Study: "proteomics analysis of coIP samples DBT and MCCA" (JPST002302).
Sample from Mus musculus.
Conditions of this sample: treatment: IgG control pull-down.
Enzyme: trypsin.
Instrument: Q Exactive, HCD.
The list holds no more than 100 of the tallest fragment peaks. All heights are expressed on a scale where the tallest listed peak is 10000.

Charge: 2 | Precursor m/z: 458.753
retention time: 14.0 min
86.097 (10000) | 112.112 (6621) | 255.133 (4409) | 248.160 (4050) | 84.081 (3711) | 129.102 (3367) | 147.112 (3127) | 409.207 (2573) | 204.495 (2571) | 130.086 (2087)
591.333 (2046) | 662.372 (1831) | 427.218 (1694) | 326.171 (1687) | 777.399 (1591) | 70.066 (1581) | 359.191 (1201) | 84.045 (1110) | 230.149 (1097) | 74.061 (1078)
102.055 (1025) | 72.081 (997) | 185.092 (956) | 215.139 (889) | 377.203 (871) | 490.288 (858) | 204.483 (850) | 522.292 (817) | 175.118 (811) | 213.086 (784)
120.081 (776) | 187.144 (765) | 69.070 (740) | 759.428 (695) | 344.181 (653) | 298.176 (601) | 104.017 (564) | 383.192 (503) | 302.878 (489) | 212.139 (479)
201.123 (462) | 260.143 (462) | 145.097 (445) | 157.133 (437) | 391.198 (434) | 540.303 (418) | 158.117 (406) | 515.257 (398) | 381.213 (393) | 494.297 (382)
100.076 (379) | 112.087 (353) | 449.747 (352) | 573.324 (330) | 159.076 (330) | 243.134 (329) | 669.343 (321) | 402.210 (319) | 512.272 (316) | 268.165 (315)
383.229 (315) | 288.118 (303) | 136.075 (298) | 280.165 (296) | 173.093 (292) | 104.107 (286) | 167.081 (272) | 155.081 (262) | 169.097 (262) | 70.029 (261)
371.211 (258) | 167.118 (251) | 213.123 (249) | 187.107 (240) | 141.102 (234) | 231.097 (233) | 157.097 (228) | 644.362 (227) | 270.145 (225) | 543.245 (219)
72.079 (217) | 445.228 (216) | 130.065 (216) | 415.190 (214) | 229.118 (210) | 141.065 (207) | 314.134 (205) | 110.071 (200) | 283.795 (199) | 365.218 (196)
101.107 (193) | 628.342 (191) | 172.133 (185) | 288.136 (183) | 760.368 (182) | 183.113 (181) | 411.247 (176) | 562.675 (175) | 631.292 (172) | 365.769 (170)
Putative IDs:
1) [Delta:H(2)C(2)]-EVATIETK: 70%
2) other: 30%
Fragment matches:
  147.112 y1
  248.160 y2
  377.203 y3
  490.288 y4
  591.333 y5
  662.372 y6
  255.133 b2
  326.171 b3
  427.218 b4
  540.303 b5
  669.343 b6
  129.102 y1-H2O
  130.086 y1-NH3
  230.149 y2-H2O
  359.191 y3-H2O
  573.324 y5-H2O
  644.362 y6-H2O
  409.207 b4-H2O
  522.292 b5-H2O
  298.176 a3
  449.747 precursor-H2O^2
  145.097 int(AT-CO)
  155.081 int(AT-H2O)
  173.093 int(AT)
  187.144 int(TI-CO)
  213.086 int(ET-H2O)
  215.139 int(TI)
  231.097 int(ET)
  243.134 int(IE)
  344.181 int(TIE)
  445.228 int(TIET)
  72.081 immonium V
  74.061 immonium T
  84.045 immonium E-H2O
  84.081 immonium K-NH3
  86.097 immonium L/I
  101.107 immonium K
  102.055 immonium E